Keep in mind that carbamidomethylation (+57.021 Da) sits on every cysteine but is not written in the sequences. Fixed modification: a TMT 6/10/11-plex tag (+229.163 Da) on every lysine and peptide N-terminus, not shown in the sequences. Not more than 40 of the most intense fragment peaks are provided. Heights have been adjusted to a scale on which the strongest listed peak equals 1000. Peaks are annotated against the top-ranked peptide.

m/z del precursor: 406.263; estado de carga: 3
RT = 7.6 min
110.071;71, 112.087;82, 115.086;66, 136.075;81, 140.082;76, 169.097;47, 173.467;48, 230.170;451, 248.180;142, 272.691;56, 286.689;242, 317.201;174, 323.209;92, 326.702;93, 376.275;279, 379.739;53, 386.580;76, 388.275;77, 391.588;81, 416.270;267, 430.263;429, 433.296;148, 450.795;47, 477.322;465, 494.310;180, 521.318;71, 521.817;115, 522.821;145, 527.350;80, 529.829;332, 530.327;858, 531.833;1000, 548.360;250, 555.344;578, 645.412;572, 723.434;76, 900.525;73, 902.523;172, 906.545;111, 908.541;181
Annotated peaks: 376.28 (y1 +K) | 477.32 (y2 +T) | 548.36 (y3 +A) | 645.41 (y4 +P) | 323.21 (y4^2) | 450.80 (y6^2 +VR) | 317.20 (b1 +S) | 416.27 (b2 +V) | 286.69 (b3^2 +R) | 555.34 (b3-NH3) | 326.70 (b4-NH3^2) | 723.43 (b5-NH3) | 388.28 (a2) | 112.09 (immonium R-NH3) | 230.17 (intact tag)
Top hit: SVRPATK (high)
Modifications: only the fixed ones
Molecular formula: C48[13C]8H99N13[15N]2O14
Share of listed intensity explained: 44%
Bonds covered: 6 of 6
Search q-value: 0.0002
From protein: Ribosome biogenesis protein YTM1 (YTM1, G0SFB5)
Taxon: Chaetomium thermophilum
Measured neutral mass: 1215.767 Da

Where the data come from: organism=Thermochaetoides thermophila. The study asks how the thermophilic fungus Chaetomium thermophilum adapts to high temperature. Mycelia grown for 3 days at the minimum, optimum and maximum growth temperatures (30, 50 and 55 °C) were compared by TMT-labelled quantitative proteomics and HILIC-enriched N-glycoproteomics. Experimental condition: strain: CGMCC 3.17990; material: mycelium; medium: CCM medium; time: 3 days growth; temperature: 30, 50 and 55 °C mixed in one TMT set; fraction: 10. Protease for the digest: trypsin. Data were collected with HCD fragmentation on Q Exactive Plus.